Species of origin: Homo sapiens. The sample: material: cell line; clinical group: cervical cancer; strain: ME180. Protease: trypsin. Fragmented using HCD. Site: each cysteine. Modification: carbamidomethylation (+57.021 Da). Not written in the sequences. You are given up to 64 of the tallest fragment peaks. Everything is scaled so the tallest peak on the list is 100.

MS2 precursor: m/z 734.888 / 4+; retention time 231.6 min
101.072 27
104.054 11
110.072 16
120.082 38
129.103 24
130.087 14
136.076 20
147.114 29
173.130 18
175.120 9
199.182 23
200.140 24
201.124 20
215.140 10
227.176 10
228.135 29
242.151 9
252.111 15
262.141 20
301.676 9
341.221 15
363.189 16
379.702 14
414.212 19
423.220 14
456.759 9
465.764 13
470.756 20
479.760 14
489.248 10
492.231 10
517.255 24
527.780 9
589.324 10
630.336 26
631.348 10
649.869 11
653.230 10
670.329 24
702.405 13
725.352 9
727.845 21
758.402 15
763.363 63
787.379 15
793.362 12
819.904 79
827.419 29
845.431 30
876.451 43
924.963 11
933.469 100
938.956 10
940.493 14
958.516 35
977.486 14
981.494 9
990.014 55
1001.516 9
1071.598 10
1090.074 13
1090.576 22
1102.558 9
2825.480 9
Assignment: GGHPPAIQSLINLLADNRYLTAEETDK
Estimated confidence: almost certain
PTMs: none; Calculated monoisotopic mass: 2935.5039 Da; Backbone bonds with an ion: 17 of 26; Source protein: Nuclear receptor coactivator 5 (NCOA5, Q9HCD5); Location: 336-362; Measured neutral mass: 2935.523 Da
Peak assignments: [(101.07, "Imm-Q"), (110.07, "Imm-H"), (129.10, "y1-18"), (130.09, "y1-17"), (136.08, "Imm-Y"), (147.11, "y1"), (173.13, "SL-28 internal"), (199.18, "LI-28 internal"), (200.14, "IN-28 internal"), (201.12, "SL internal"), (215.14, "LT internal"), (227.18, "LI internal"), (228.14, "IN internal"), (242.15, "IQ internal"), (252.11, "b3"), (262.14, "y2"), (341.22, "LIN internal"), (363.19, "y3"), (379.70, "b8(2+)"), (414.21, "b9-18(2+)"), (423.22, "b9(2+)"), (470.76, "b10-18(2+)"), (479.76, "b10(2+)"), (492.23, "y4"), (517.26, "b6"), (630.34, "b7"), (649.87, "b13(2+)"), (670.33, "y11(2+)"), (727.85, "y12(2+)"), (758.40, "b8"), (763.36, "y13(2+)"), (793.36, "y7"), (819.90, "y14(2+)"), (827.42, "b9-18"), (845.43, "b9"), (876.45, "y15(2+)"), (924.96, "y16-17(2+)"), (933.47, "y16(2+)"), (958.52, "b10"), (981.49, "y17-17(2+)"), (990.01, "y17(2+)"), (1071.60, "b11"), (1090.07, "y19(2+)"), (1090.58, "y19(2+) iso1")]